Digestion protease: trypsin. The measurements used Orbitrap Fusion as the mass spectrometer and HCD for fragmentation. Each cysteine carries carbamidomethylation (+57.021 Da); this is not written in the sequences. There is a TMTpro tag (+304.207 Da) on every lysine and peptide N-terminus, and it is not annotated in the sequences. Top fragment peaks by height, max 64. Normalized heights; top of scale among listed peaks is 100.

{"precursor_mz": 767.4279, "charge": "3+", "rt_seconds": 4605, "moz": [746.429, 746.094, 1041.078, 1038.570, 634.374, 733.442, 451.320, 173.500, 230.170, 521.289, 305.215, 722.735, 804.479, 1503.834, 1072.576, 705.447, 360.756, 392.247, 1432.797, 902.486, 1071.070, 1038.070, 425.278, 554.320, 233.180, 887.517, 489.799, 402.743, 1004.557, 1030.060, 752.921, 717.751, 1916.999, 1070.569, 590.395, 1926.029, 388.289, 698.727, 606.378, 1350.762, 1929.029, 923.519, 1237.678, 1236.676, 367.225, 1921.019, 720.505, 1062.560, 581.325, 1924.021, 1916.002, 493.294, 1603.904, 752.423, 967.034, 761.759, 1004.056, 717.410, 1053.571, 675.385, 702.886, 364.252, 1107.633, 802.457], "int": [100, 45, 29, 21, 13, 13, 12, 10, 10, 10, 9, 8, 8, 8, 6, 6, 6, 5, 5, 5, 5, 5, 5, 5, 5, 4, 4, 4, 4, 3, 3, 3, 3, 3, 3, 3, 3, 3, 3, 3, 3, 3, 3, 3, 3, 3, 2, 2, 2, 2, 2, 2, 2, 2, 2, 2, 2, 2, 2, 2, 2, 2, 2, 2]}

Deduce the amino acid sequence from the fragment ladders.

The precursor sits at m/z 767.4279 with charge 3+, so the neutral mass is 2299.262 Da.

Series: y; read from: C-terminus; start: water plus a proton (19.018):
y1 451.320: +432.302 = K(+304.21)
y3 720.505: +269.185 = a gap, perhaps L/I + R
y? 1107.633: +387.128 = a stretch that the mass alone does not identify
y? 1236.676: +129.043 = E
What is left from the last y ion to MH+: 1063.59 = a stretch that the mass alone does not identify

The b series is read from the N-terminus and starts from a proton (1.007):
b1 392.247: +391.240 = S with the terminal +304.21
b2 521.289: +129.042 = E
b3 634.374: +113.085 = L/I
b4 733.442: +99.068 = V
b5 804.479: +71.037 = A

Across the two ladders, b 804.479 to the complement of y 1236.676: 260.12 = a gap, perhaps L/I + M(+15.99), or P + Y

The steps fix SELVA[260.12]E[387.128][269.185]K, where a mass stands for residues that they leave open. I and L are not distinguished.

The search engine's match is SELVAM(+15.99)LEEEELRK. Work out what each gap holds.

The gap of 260.12 is M(+15.99)L, calculated 260.119.
The gap of 387.128 is EEE, calculated 387.128.
The gap of 269.185 is LR, calculated 269.185.
Calculated mass 2299.259 Da; observed 2299.262 Da.

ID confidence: confident, 99%
Peak annotations: 746.429: precursor-CH4SO+++ isotope, 746.094: precursor-CH4SO+++, 634.374: b3, 733.442: b4, 451.320: y1, 521.289: b2, 305.215: intact tag, 804.479: b5, 1503.834: y10-CH4SO, 705.447: a4, 360.756: y3++, 392.247: b1, 1432.797: y9-CH4SO, 425.278: y4++, 554.320: y6++, 887.517: b6-CH4SO, 489.799: y5++, 590.395: y2-NH3, 606.378: a3, 1237.678: y7 isotope, 1236.676: y7, 720.505: y3, 493.294: a2, 761.759: precursor-NH3+++, 675.385: y8++, 364.252: a1, 1107.633: y6